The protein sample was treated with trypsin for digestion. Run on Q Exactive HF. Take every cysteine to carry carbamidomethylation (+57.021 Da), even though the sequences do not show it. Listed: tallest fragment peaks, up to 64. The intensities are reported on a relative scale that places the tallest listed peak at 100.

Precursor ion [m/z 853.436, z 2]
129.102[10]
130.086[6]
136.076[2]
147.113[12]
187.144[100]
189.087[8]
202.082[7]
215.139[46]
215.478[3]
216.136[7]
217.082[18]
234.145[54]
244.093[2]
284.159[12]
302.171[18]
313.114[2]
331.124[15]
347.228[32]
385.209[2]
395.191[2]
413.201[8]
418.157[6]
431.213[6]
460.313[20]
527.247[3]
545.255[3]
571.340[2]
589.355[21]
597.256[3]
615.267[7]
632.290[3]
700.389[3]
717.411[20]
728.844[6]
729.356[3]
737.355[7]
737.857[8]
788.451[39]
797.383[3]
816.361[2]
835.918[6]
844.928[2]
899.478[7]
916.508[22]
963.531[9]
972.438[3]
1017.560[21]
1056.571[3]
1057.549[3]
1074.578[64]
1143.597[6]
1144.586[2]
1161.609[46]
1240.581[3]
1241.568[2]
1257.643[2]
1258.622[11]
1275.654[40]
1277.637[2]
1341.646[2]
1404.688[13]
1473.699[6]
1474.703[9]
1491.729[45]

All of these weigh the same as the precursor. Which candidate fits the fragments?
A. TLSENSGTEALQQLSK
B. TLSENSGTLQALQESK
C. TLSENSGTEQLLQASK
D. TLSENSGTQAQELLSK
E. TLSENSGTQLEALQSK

Option D, TLSENSGTQAQELLSK. Count of matched b and y ions: 15 for A, 14 for B, 14 for C, 19 for D and 15 for E.

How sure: firm, 99%
Fragment ions: {"129.102": "y1-H2O+", "130.086": "y1-NH3+", "147.113": "y1+", "187.144": "a2+", "189.087": "int SE-CO", "202.082": "int NS", "215.139": "b2+", "216.136": "y2-H2O+", "217.082": "int SE", "234.145": "y2+", "244.093": "int EN", "284.159": "b3-H2O+", "302.171": "b3+", "313.114": "int SEN-H2O", "331.124": "int SEN", "347.228": "y3+", "413.201": "b4-H2O+", "418.157": "int SENS", "431.213": "b4+", "460.313": "y4+", "527.247": "b5-H2O+", "545.255": "b5+", "571.340": "y5-H2O+", "589.355": "y5+", "615.267": "b6-NH3+", "632.290": "b6+", "700.389": "y6-NH3+", "717.411": "y6+", "737.857": "y14-NH3++", "788.451": "y7+", "844.928": "prec-NH3++", "899.478": "y8-NH3+", "916.508": "y8+", "1017.560": "y9+", "1056.571": "y10-H2O+", "1057.549": "y10-NH3+", "1074.578": "y10+", "1143.597": "y11-H2O+", "1144.586": "y11-NH3+", "1161.609": "y11+", "1257.643": "y12-H2O+", "1258.622": "y12-NH3+", "1275.654": "y12+", "1404.688": "y13+", "1474.703": "y14-NH3+", "1491.729": "y14+"}